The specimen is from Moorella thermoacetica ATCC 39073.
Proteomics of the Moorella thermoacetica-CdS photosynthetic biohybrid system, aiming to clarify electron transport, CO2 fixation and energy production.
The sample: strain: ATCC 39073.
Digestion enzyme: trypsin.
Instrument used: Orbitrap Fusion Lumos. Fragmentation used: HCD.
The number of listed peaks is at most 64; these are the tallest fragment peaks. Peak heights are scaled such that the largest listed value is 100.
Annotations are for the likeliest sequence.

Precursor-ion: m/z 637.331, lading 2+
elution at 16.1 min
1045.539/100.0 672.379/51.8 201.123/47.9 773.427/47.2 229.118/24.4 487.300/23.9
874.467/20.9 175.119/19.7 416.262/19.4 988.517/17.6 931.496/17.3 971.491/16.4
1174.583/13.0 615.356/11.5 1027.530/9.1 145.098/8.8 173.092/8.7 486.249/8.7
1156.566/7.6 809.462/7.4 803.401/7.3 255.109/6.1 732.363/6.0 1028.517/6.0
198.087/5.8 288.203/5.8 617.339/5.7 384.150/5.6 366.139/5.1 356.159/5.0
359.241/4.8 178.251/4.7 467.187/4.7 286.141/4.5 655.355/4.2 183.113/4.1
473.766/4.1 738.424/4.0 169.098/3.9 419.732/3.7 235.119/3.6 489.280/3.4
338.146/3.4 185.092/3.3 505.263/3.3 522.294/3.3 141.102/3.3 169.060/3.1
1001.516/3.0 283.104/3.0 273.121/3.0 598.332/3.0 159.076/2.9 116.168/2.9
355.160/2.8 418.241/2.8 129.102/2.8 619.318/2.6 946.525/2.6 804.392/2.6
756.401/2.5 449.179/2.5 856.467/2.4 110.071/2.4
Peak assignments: y1 at 175.119, y2 at 288.203, y3 at 359.241, y4 at 416.262, y5 at 487.300, y6 at 615.356, y7 at 672.379, y8 at 773.427, y9 at 874.467, y10 at 931.496, y11 at 988.517, y12 at 1045.539, y13 at 1174.583, b2 at 229.118, b3 at 286.141, y6-NH3 at 598.332, y7-NH3 at 655.355, y8-NH3 at 756.401, y9-H2O at 856.467, y11-NH3 at 971.491, y11-NH3++ at 486.249, y12-H2O at 1027.530, y12-NH3 at 1028.517, y13-H2O at 1156.566, a2 at 201.123, internal-GT at 159.076, internal-GGGT at 273.121
Sequence: VEGGGTTGQAGAIR, very strong, 99%
Modified residues: none; Theoretical neutral mass: 1272.6422 Da; Share of listed intensity explained: 76%; Bonds covered: 13 of 13; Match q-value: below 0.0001; Order not shown by the fragments: none
Another precursor seems to contribute: TAEPAADQAAATR [z=2] - b2 at 173.092, y4 at 418.241, y5 at 489.280, y6 at 617.339, y7 at 732.363, y8 at 803.401